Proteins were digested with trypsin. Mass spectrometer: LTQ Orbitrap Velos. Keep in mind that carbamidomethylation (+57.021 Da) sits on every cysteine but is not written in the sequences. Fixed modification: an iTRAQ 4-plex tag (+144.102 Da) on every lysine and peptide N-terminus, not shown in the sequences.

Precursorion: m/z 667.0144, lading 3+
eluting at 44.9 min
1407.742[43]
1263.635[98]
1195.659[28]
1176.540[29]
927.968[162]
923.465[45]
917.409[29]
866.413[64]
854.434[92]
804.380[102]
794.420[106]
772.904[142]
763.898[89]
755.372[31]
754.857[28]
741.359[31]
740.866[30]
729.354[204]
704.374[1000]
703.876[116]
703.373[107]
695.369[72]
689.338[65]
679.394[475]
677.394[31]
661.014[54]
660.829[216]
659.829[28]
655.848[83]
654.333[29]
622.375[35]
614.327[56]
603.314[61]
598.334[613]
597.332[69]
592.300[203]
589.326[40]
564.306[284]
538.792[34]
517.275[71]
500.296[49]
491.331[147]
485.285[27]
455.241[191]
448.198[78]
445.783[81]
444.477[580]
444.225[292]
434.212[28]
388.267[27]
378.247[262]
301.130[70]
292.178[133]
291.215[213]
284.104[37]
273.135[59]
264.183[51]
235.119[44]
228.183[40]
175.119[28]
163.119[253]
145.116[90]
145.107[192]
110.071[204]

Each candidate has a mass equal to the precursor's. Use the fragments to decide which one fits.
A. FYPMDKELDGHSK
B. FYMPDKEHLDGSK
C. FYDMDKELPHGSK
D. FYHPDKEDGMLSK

D, peptide FYHPDKEDGMLSK.

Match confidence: 0.99
Fragment assignments: 110.071 = immonium H | 235.119 = int. HP | 264.183 = a1 | 273.135 = int. YH-CO | 291.215 = y1 | 292.178 = b1 | 301.130 = int. YH | 378.247 = y2 | 455.241 = b2 | 485.285 = int. PDK | 491.331 = y3 | 517.275 = int. DKE | 538.792 = b6^2 | 564.306 = a3 | 589.326 = y8-H2O^2 | 592.300 = b3 | 598.334 = y8^2 | 603.314 = b7^2 | 614.327 = int. PDKE | 622.375 = y4 | 655.848 = y9^2 | 660.829 = b8^2 | 661.014 = prec-H2O^3 | 679.394 = y5 | 689.338 = b9^2 | 695.369 = y10-H2O^2 | 704.374 = y10^2 | 729.354 = int. PDKED | 754.857 = b10^2 | 763.898 = y11-H2O^2 | 772.904 = y11^2 | 794.420 = y6 | 804.380 = b5 | 854.434 = y12^2 | 923.465 = y7 | 1195.659 = y8 | 1407.742 = y10